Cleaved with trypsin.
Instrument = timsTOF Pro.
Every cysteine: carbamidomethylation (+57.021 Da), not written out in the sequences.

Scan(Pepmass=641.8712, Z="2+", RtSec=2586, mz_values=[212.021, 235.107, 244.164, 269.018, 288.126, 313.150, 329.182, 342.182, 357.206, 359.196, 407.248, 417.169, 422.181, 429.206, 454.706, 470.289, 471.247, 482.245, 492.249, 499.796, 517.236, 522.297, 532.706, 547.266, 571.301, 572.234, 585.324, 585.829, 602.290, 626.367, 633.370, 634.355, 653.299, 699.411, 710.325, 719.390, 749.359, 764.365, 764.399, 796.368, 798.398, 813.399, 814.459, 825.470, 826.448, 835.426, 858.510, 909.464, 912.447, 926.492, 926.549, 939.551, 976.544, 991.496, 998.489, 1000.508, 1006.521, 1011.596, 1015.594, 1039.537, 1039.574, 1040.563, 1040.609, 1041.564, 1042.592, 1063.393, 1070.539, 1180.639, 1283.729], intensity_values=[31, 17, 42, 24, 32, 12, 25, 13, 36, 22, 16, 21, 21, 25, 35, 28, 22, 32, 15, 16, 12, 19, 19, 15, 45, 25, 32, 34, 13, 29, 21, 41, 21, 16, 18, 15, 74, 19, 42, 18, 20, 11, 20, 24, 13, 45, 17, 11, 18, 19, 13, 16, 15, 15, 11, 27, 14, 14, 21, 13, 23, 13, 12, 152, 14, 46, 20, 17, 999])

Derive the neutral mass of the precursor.
The m/z less the proton mass (1.00728), all multiplied by 2, is 1281.728 Da.

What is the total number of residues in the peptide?
The peptide has 11 residues.

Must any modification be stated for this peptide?
None.

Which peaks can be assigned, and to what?
1041.564 is y9, 244.164 is y2, 357.206 is b3, 585.829 is y10++ 13C, 585.324 is y10++, 470.289 is b4, 1039.574 is b9, 633.370 is p-NH3++, 926.492 is b8, 796.368 is b7-NH3, 699.411 is y6, 813.399 is b7, 909.464 is b8-NH3

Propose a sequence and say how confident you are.
IKDLNDNILPK
Confidence in the match: 99%

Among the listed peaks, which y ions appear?
y2, y6, y9 and y10.

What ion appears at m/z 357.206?
For m/z 357.206, the assignment is b3: the first 3 residues (IKD), charge 1+.